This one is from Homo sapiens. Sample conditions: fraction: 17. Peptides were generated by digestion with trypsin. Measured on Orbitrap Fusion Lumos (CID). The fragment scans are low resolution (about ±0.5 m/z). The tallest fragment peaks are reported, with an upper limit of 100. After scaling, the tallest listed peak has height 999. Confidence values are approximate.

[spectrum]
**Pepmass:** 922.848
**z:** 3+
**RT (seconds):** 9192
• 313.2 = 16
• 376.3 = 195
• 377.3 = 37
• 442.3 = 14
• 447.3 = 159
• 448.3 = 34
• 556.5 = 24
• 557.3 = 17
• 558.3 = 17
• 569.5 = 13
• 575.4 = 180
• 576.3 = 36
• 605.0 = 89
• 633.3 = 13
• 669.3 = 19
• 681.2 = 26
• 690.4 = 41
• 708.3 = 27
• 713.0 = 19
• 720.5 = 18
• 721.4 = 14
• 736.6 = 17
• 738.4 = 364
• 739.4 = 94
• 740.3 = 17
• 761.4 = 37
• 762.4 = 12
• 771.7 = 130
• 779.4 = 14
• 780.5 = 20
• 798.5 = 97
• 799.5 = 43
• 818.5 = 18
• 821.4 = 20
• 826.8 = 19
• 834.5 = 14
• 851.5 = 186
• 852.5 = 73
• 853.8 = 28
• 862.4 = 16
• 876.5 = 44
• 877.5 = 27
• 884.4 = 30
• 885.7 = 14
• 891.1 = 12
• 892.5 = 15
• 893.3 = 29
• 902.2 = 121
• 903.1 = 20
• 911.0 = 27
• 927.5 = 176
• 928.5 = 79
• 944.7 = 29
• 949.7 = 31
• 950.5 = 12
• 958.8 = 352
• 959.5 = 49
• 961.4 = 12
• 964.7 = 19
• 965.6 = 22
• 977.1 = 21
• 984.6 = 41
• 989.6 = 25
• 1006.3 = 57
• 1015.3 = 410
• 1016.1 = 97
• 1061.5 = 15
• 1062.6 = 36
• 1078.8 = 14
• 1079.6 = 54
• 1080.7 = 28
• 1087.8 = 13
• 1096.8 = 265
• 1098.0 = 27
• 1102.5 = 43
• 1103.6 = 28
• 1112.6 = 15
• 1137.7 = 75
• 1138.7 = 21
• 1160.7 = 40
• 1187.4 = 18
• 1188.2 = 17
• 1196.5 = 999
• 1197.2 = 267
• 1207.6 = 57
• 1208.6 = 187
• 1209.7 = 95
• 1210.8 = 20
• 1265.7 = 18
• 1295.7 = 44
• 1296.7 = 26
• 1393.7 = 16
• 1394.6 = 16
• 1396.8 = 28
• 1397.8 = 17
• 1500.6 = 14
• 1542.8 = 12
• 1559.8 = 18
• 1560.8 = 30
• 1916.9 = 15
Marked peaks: [(376.3, "y1"), (447.3, "y2"), (575.4, "y3"), (738.4, "y4"), (851.5, "y5"), (1079.6, "y7"), (1207.6, "y8"), (556.5, "b3"), (798.5, "b5"), (927.5, "b6"), (1137.7, "b8"), (1208.6, "b9"), (1295.7, "b10"), (1396.8, "b11"), (902.2, "b14++"), (958.8, "b15++"), (1015.3, "b16++"), (1096.8, "b17++"), (1160.7, "b18++"), (1196.5, "b19++"), (1062.6, "y7-NH3"), (949.7, "b15-H2O++"), (1006.3, "b16-H2O++"), (771.7, "b12-H2O++ or y11-NH3++"), (377.3, "y1 isotope"), (448.3, "y2 isotope"), (576.3, "y3 isotope"), (739.4, "y4 isotope"), (799.5, "b5 isotope"), (852.5, "y5 isotope"), (928.5, "b6 isotope"), (1080.7, "y7 isotope"), (1138.7, "b8 isotope"), (1209.7, "b9 isotope"), (1296.7, "b10 isotope"), (1397.8, "b11 isotope")]
Best hit: (tmt)-LVNLEEPLASTYQDILYQAK(tmt)
Match probability: 99%
Chemical formula: C121[13C]8H206N26[15N]2O38; Intensity explained: 74%; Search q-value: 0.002; Taxon: Homo sapiens; Observed mass: 2765.522 Da; Residues whose order the peaks leave open: L1-N3, L4-E5, P7-L8